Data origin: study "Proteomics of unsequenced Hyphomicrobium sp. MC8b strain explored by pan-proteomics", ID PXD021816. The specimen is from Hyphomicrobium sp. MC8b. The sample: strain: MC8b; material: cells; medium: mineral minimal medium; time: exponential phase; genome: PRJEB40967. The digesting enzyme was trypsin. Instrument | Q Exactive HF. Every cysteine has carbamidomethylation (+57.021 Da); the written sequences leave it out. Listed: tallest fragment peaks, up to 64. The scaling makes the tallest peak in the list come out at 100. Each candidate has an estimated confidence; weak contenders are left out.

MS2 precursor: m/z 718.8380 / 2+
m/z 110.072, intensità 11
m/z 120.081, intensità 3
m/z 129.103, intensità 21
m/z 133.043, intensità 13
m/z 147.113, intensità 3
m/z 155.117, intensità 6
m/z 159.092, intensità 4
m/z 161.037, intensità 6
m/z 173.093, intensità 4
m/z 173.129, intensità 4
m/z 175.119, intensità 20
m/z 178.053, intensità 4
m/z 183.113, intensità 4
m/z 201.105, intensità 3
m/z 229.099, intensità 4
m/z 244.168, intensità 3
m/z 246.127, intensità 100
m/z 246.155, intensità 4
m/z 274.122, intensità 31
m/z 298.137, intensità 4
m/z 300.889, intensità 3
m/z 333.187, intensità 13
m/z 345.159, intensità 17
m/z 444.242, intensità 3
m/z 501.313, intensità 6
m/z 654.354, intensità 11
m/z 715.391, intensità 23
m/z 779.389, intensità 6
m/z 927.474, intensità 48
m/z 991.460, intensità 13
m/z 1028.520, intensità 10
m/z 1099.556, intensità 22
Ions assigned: 175.12 y1 +R; 501.31 y5; 779.39 y7 +M[Oxidation]M; 991.46 y9 +PD; 274.12 b2 +CI; 345.16 b3 +A; 715.39 y7-CH4SO; 927.47 y9-CH4SO; 1028.52 y10-CH4SO; 1099.56 y11-CH4SO; 133.04 a1; 246.13 a2; 173.09 int. AT
Putative peptide: CIATPDM[Oxidation]MGLVGR
Match confidence: low
Runners-up: CIATPDMM[Oxidation]GLVGR [low]
Positional isomers that this scan does not fully resolve.
Measured neutral mass: 1435.661 Da